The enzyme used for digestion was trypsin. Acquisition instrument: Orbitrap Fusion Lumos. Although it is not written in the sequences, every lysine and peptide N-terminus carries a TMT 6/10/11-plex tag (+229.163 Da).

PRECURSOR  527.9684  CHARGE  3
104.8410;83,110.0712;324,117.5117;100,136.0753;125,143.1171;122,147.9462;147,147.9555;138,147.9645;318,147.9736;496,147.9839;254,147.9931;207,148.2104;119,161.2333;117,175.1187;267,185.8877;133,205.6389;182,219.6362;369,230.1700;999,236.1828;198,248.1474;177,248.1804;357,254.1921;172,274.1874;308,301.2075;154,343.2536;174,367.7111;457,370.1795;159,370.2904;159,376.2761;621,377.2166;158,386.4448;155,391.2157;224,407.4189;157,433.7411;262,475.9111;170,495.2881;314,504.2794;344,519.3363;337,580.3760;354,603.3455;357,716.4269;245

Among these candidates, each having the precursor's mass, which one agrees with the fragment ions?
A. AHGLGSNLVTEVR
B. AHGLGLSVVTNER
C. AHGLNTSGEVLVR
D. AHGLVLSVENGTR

Answer: A (AHGLGSNLVTEVR). b and y ions matched: 10 for A, 5 for B, 6 for C and 5 for D.

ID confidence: confident
Peak labels:
m/z 110.07: immonium H
m/z 175.12: y_1
m/z 219.64: b_2^2+
m/z 230.17: cleaved tag
m/z 248.15: b_3^2+
m/z 274.19: y_2
m/z 301.21: b_1
m/z 367.71: b_6-18^2+
m/z 433.74: b_7^2+
m/z 495.29: b_3
m/z 504.28: y_4
m/z 603.35: y_5
m/z 716.43: y_6